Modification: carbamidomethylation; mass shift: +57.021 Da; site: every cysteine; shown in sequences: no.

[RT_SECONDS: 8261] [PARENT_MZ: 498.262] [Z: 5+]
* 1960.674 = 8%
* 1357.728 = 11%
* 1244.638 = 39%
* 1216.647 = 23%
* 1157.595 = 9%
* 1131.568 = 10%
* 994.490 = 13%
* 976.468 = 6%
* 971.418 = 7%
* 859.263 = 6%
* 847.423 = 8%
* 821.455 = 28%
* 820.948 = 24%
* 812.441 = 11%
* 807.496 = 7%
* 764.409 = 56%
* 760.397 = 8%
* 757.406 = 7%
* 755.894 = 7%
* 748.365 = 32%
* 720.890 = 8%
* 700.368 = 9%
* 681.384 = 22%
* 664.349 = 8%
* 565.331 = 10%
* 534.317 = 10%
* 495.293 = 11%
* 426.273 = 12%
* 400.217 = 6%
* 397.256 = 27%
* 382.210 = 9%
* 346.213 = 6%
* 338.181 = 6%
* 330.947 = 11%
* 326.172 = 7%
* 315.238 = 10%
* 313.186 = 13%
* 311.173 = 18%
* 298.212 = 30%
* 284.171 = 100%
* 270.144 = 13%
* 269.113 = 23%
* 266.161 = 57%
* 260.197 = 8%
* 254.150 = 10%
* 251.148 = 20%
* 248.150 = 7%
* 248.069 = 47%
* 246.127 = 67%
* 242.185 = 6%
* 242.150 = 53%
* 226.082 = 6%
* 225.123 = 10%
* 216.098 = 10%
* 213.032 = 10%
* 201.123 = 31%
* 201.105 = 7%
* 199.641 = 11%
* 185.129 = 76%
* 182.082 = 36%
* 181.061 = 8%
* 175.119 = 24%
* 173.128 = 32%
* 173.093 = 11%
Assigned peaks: [(284.171, "y2 +HK"), (397.256, "y3 +I"), (534.317, "y4 +H"), (681.384, "y5 +F"), (664.349, "y10^2"), (720.890, "y11^2 +L"), (764.409, "y12^2 +S"), (820.948, "y13^2 +L"), (185.129, "b2 +LA"), (298.212, "b3 +L"), (426.273, "b4 +Q"), (266.161, "y2-H2O"), (755.894, "y12-NH3^2"), (812.441, "y13-NH3^2"), (495.293, "b5-H2O"), (313.186, "int ALQ"), (400.217, "int ALQS"), (821.455, "y13^2+i")]
Putative peptide: LALQSSSCLSLFRDEVFHIHK (secure)
Modified residues: only the fixed ones
Molecular formula: C111H175N31O32S
Calculated mass: 2486.2740 Da
Matched intensity: 41%
Bond coverage: 11 of 20
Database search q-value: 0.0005
Organism: Mus musculus

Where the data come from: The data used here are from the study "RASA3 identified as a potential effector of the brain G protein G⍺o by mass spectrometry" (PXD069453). The sample material stems from Mus musculus. Conditions of this sample: material: whole brain lysate immunoprecipitate; treatment: anti-Gαo IP, GTPγS; dose: 100 µM nucleotide; extract: gel plug in-gel tryptic digest. Enzyme: trypsin. Fragmentation: HCD; instrument: Q Exactive Plus.